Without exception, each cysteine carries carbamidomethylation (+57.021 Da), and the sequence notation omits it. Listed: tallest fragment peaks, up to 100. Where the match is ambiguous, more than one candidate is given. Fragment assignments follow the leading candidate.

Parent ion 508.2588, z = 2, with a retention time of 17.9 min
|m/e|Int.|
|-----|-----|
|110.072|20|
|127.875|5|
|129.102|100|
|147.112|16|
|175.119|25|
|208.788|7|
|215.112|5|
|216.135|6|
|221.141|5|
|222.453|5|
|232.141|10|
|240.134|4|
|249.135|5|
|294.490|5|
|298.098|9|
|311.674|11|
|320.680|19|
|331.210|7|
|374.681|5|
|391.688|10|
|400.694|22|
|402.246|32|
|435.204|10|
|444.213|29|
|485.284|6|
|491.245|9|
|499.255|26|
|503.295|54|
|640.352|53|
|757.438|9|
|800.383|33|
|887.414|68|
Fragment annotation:
110.072  H immonium
175.119  y1
215.112  y2-NH3
216.135  b2
232.141  y2
298.098  int(CH)
311.674  y6-H2O^2
320.680  y6^2
331.210  y3
391.688  y7-H2O^2
400.694  y7^2
402.246  y4
435.204  y8-H2O^2
444.213  y8^2
485.284  y5-H2O
499.255  p-H2O^2
503.295  y5
640.352  y6
800.383  y7
887.414  y8
Peptide candidates:
- KSCHTAVGR 0.85
- KSCHTGLGR 0.10
More than one peptide fits the precursor and some of the fragments.
Mods: only the fixed ones
Chemical formula: C40H70N16O13S
Cleavages seen: 8 of 8
Protein match: Serotransferrin (TF, P02787)
Position in protein: 467-475
Observed mass: 1014.503 Da
Order not shown by the fragments: none

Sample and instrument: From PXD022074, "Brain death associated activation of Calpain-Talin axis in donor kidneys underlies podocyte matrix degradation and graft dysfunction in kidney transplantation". Taxon: Homo sapiens. The sample: run type: fraction series; material: kidney cortex biopsy, pooled; fraction: gel slice 09. Cleavage enzyme: trypsin. Instrument of acquisition: Q Exactive HF.